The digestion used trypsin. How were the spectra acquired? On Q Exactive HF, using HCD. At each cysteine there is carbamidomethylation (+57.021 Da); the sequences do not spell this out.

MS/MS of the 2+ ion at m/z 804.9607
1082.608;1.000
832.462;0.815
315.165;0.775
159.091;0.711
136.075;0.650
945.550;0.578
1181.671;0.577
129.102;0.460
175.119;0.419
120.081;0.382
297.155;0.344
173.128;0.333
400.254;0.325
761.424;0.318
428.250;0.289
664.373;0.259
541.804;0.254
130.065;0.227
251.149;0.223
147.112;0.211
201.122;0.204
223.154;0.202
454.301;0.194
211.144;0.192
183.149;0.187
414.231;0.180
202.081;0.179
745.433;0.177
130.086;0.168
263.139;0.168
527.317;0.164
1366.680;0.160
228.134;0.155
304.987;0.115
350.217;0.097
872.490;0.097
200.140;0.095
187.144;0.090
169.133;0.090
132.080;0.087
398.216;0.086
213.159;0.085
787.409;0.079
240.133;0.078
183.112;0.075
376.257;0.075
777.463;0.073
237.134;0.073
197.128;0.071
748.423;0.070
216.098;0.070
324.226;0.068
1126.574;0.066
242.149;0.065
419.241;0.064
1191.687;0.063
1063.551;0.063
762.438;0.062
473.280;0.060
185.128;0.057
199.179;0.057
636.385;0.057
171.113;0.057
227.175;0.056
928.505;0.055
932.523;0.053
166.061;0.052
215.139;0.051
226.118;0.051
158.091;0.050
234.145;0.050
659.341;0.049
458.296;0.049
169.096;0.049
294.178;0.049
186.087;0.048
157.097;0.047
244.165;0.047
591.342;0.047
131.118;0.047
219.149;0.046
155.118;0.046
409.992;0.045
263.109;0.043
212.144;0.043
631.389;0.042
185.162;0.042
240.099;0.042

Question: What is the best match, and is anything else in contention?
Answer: ISNIVHISNLVRPF
Estimated probability: 99%

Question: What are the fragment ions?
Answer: 1082.608: y9; 832.462: y7; 315.165: b3; 945.550: y8; 1181.671: y10; 120.081: F immonium; 297.155: b3-18; 173.128: a2; 400.254: a4; 428.250: b4; 664.373: b6; 541.804: y9(2+); 251.149: internal-HI; 201.122: b2; 223.154: internal-HI-28; 414.231: internal-SNIV; 202.081: internal-SN; 745.433: y6; 263.139: y2; 527.317: b5; 228.134: internal-NI; 350.217: internal-IVH; 200.140: internal-NI-28; 213.159: internal-IV; 183.112: b2-18; 777.463: b7; 237.134: internal-VH; 748.423: y13(2+); 419.241: y3; 473.280: y8(2+); 636.385: a6; 591.342: y10(2+); 631.389: y5